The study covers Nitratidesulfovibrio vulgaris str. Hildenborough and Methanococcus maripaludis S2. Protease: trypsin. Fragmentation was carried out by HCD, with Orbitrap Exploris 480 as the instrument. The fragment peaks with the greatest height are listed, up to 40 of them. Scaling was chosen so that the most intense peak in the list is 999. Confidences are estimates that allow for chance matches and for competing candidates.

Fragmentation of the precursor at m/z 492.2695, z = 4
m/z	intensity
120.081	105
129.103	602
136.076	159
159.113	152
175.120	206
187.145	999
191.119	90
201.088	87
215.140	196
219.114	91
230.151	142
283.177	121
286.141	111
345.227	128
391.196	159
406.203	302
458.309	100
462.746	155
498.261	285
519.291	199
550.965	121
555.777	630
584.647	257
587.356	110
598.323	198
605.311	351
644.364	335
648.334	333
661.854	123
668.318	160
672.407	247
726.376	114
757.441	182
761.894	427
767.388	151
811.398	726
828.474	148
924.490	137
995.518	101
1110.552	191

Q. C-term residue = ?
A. R = arginine.

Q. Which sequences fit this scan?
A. {"TLTKAEIVDAIYEKTDR": 0.99}

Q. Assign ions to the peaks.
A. 136.076 Imm-Y; 175.120 y1; 187.145 a2; 201.088 internal-AE; 215.140 b2; 230.151 internal-TK; 286.141 internal-VDA; 391.196 y3; 406.203 y6²⁺; 462.746 y7²⁺; 498.261 y8²⁺; 519.291 y4; 550.965 y14³⁺; 555.777 y9²⁺; 584.647 y15³⁺; 605.311 y10²⁺; 644.364 b6; 648.334 y5; 661.854 y11²⁺; 726.376 y12²⁺; 761.894 y13²⁺; 811.398 y6; 924.490 y7; 995.518 y8; 1110.552 y9

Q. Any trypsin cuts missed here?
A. The number of missed sites is 2: after K4 and K14.

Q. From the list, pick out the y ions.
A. y1, y3, y4, y5, y6, y7, y8, y9, y10, y11, y12, y13, y14 and y15.